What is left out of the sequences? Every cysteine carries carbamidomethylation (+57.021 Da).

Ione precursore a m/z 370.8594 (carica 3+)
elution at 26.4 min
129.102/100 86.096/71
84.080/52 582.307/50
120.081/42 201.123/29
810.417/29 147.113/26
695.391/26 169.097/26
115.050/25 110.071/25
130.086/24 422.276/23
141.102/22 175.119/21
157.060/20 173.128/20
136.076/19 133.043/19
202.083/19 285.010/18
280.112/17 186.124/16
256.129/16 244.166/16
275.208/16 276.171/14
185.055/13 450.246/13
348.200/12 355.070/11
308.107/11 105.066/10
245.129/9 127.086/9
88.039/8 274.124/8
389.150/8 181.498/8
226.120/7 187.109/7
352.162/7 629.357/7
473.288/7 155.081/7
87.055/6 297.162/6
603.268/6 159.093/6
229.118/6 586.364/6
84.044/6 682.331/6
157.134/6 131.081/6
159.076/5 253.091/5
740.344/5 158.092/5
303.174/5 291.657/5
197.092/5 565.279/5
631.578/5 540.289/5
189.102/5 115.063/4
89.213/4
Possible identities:
- SNVDLCFKK (confident, 99%)
Modified residues: only the fixed ones | Theoretical neutral mass: 1109.5539 Da | Mass error: +2.2 ppm | Share of listed intensity explained: 51% | Bonds covered: 7 of 8 | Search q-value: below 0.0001 | Protein: Thioredoxin, putative (TGME49_209950, A0A125YN61) | Protein positions: 283-291 | Protein's organism: Toxoplasma gondii | Observed mass: 1109.556 Da | Residues whose order the peaks leave open: S1-N2
Fragment assignments: 147.113 -> y1; 275.208 -> y2; 422.276 -> y3; 582.307 -> y4; 291.657 -> y4++; 695.391 -> y5; 348.200 -> y5++; 810.417 -> y6; 202.083 -> b2; 129.102 -> y1-H2O; 130.086 -> y1-NH3; 565.279 -> y4-NH3; 185.055 -> b2-NH3; 389.150 -> int(DLC); 84.080 -> Imm-K-NH3; 86.096 -> Imm-L/I; 87.055 -> Imm-N; 88.039 -> Imm-D; 120.081 -> Imm-F; 133.043 -> Imm-C(cam)

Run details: The sample originates from Toxoplasma gondii ME49. Recorded for this sample: strain: ME49; extract: in-gel tryptic digest. The digest was prepared with trypsin. What were the spectra measured on? Orbitrap Eclipse.